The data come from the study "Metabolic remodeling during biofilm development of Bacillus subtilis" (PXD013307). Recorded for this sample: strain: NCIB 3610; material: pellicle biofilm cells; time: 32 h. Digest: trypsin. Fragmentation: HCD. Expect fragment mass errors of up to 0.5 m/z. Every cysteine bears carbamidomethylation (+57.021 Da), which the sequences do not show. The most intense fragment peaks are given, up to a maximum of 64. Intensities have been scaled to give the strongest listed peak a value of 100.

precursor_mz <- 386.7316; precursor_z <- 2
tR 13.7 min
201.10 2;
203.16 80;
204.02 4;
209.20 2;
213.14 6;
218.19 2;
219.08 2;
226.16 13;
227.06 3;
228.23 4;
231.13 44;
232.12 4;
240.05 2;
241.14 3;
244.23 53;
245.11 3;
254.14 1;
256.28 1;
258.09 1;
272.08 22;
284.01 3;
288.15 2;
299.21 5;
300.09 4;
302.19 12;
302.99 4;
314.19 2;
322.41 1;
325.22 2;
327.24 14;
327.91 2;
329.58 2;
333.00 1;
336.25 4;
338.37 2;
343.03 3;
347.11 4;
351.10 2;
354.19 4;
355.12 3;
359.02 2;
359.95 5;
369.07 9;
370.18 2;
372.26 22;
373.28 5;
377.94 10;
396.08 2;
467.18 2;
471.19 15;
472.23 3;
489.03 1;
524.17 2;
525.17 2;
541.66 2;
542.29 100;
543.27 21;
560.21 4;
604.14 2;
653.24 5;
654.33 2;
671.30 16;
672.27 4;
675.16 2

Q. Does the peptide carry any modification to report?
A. No, there is none to report.

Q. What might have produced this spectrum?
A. TEAVKPK (high)

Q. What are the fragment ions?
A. y2 244.23 | y3 372.26 | y4 471.19 | y5 542.29 | y5^2 272.08 | y6 671.30 | b2 231.13 | b3 302.19 | y2-H2O 226.16 | y6-H2O^2 327.24 | b2-H2O 213.14 | b3-H2O 284.01 | a2 203.16 | p-H2O^2 377.94 | y4 13C 472.23 | y5 13C 543.27 | y6 13C 672.27

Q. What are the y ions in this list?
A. y2, y3, y4, y5 and y6.

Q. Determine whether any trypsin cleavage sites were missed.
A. No.

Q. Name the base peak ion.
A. m/z 542.29 is y5: the last 5 residues (AVKPK), charge 1+.

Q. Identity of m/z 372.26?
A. The annotation at m/z 372.26 is y3, which stands for the last 3 residues (KPK), charge 1+.